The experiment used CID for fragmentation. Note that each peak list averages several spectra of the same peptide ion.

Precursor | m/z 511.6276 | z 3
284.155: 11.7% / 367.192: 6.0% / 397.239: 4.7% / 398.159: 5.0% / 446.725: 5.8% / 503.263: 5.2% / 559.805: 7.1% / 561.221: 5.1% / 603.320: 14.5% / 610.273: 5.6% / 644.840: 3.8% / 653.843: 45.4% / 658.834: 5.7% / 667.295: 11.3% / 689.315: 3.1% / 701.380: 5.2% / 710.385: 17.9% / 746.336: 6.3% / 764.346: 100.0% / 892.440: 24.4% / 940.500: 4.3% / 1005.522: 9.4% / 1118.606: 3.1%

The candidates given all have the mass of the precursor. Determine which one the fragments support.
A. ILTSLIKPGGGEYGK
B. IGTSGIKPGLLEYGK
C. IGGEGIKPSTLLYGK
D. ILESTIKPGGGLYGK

ILTSLIKPGGGEYGK (A). Matched fragment ions of the b and y series: 13 for A, 2 for B, 3 for C and 3 for D.

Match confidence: firm
Peak assignments: y8 at 764.346 | y13^2+ at 653.843 | y9 at 892.440 | y14^2+ at 710.385 | y12^2+ at 603.320 | y7 at 667.295 | y10 at 1005.522 | y11^2+ at 559.805 | y8-18 at 746.336 | y3 at 367.192 | y9^2+ at 446.725 | y6 at 610.273 | y10^2+ at 503.263 | y14-18^2+ at 701.380 | internal-PGGGEY at 561.221 | internal-PGGGE at 398.159 | b4-18 at 397.239 | y13-18^2+ at 644.840 | y11 at 1118.606